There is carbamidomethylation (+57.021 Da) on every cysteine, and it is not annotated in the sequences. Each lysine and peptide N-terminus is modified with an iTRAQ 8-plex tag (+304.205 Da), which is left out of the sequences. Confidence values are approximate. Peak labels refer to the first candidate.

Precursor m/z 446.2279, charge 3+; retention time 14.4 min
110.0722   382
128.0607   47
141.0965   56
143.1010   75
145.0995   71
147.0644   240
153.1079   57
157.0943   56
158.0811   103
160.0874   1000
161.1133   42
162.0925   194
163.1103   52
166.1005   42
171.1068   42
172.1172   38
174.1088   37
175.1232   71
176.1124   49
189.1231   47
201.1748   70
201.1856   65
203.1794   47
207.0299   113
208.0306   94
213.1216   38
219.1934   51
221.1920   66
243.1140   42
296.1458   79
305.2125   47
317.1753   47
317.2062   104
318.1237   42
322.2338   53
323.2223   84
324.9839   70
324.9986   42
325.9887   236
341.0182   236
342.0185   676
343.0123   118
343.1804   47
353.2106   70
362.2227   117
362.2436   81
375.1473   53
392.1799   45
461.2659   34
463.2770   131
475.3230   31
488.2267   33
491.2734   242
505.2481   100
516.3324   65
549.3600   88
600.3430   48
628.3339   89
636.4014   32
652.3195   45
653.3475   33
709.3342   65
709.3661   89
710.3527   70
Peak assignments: imm. H (110.0722), b2 (491.2734), a2 (463.2770), y4 (505.2481), b3 (628.3339), y6 (709.3342), y3-NH3 (375.1473), a3 (600.3430), intact tag (305.2125), b4(2+) (343.1804), y5 (652.3195), y2-NH3 (318.1237), y8(2+) (488.2267)
First choice: GEHGFIGCR
Match probability: 95%
Formula: C50[13C]7H89N18[15N]O16S
Bonds covered: 5 of 8
Protein match: Fascin (Fscn1, Q61553)
Position in protein: 390-398
Observed mass: 1335.662 Da

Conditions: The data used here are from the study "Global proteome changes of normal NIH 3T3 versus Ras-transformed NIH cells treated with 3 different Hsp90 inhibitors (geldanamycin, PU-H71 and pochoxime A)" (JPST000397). The biological material was derived from Mus musculus. Recorded for this sample: material: cultured fibroblast cells; time: 24 h treatment; medium: DMEM with 10% fetal bovine serum; mixed in run: normal NIH-3T3 and Ras-transformed NIH-3T3 cells treated with vehicle (DMSO), geldanamycin, PU-H71 or pochoxime A. Digestion enzyme: trypsin. Acquired on TripleTOF 5600.